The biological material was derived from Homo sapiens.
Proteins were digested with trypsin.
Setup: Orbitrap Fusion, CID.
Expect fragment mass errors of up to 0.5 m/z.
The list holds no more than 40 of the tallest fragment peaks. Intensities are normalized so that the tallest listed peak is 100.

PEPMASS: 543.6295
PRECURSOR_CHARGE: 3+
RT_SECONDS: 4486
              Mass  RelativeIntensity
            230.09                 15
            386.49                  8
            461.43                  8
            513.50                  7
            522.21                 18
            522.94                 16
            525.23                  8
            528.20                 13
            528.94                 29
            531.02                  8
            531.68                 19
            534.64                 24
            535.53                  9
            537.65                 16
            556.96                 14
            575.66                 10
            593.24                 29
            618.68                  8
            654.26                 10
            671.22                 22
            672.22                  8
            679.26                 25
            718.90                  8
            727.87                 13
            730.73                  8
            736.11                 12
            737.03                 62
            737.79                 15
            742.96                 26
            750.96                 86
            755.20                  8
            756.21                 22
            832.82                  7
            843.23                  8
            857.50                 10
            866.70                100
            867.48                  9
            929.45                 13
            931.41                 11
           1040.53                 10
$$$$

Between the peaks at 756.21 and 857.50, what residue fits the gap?
Observed 101.29, residue mass 101.05, matched to threonine (T).

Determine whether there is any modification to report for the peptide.
Yes. On the peptide: a TMT 6/10/11-plex tag on the N-terminus.

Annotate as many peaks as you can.
671.22 [y5], 386.49 [y6++ +T], 575.66 [y9++ +LYT], 618.68 [y10++ +S], 593.24 [b3 +(tmt)-YSL], 756.21 [b4 +Y], 857.50 [b5 +T], 679.26 [b9++], 727.87 [b10++ +P], 654.26 [y5-NH3], 755.20 [y6-NH3], 718.90 [b10-H2O++], 537.65 [parent-H2O+++], 672.22 [y5 M+1]

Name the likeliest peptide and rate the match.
{"(tmt)-YSLYTTGWRPR": "confident, 99%"}

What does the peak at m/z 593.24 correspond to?
The peak at m/z 593.24 is assigned to b3, which represents the first 3 residues (YSL), charge 1+.

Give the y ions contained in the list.
y5, y6, y9 and y10.

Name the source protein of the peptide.
EMILIN-3 (EMILIN3, Q9NT22), residues 39 to 49.